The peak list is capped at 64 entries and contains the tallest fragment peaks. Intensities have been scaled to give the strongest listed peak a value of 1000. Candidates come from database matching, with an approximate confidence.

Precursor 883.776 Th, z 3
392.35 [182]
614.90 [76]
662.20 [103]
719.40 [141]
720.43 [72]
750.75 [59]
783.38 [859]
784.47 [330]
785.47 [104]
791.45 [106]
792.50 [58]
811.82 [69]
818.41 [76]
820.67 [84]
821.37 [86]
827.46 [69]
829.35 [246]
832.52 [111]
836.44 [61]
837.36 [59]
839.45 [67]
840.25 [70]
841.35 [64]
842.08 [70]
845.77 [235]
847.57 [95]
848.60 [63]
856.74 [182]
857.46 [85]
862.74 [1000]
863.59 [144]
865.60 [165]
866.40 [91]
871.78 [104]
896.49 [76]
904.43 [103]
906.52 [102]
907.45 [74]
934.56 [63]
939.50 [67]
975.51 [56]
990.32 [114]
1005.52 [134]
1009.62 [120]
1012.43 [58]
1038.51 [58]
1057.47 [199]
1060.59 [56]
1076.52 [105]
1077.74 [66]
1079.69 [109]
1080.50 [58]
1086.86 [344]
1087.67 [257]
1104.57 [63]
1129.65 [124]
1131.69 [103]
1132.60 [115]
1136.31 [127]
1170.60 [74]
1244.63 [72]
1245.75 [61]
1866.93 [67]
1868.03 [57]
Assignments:
392.35 → y7^2
783.38 → y7
784.47 → y7 M+1
811.82 → b15-H2O^2
818.41 → b7-NH3
821.37 → b15^2
845.77 → y23^3
896.49 → y8
906.52 → b8
907.45 → b8 M+1
1005.52 → b9
1009.62 → y9
1038.51 → y19^2
1076.52 → b10
1079.69 → b20^2
1086.86 → y20^2
1136.31 → b21^2
1866.93 → b17
1868.03 → b17 M+1
Likeliest peptide: DM[+15.9949]SKPFIAVATSFNDIIPGHIGM[+15.9949]R
How sure: 90%
PTMs: oxidation on M2 and oxidation on M23 | Formula: C117H185N31O35S2 | Calculated mass: 2648.3091 Da | Neutral mass: 2648.306 Da

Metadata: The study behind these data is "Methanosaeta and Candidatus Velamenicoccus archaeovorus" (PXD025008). Experimental condition: run type: fraction series; organism: Methanosaeta and Candidatus Velamenicoccus archaeovorus (enrichment culture); material: cells; medium: methanogenic medium with limonene as carbon source; extract: 10 000 S pellet (10kS cells); fraction: gel slice 01. Digested with trypsin. MS2 spectra: CID, acquired on LTQ Orbitrap Velos. Fragment masses are of low resolution, good to about 0.5 m/z.